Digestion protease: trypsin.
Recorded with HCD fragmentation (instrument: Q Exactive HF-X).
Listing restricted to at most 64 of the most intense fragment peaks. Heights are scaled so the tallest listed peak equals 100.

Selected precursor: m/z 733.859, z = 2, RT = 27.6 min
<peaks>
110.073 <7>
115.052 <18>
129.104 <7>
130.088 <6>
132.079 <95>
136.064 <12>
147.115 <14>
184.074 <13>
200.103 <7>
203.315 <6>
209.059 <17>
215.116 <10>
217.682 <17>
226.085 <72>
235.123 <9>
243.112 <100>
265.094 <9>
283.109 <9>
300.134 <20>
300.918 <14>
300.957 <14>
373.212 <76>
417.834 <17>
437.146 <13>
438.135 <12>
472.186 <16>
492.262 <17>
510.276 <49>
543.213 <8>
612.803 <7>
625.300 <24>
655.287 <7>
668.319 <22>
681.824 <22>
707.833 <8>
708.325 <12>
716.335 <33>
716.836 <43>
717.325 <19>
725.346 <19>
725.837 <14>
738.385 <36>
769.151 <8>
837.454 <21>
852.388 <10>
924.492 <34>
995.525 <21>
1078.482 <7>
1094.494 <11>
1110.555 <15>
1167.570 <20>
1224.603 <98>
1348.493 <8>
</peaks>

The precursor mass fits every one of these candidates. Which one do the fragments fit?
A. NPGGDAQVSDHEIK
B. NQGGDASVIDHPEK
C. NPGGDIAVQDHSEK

NQGGDASVIDHPEK, option B.

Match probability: 99%
Peak assignments: {"immonium H": 110.073, "GG internal": 115.052, "y1-H2O": 129.104, "y1-NH3": 130.088, "y1": 147.115, "a2": 215.116, "b2-NH3": 226.085, "HP internal": 235.123, "b2": 243.112, "b3-NH3": 283.109, "b3": 300.134, "y3": 373.212, "b5": 472.186, "y4-H2O": 492.262, "y4": 510.276, "b6": 543.213, "y12(2+)": 612.803, "y5": 625.300, "y13-NH3(2+)": 668.319, "precursor-NH3(2+)": 725.346, "y6": 738.385, "y7": 837.454, "y8": 924.492, "y9": 995.525, "b11": 1094.494, "y10": 1110.555, "y11": 1167.570, "y12": 1224.603}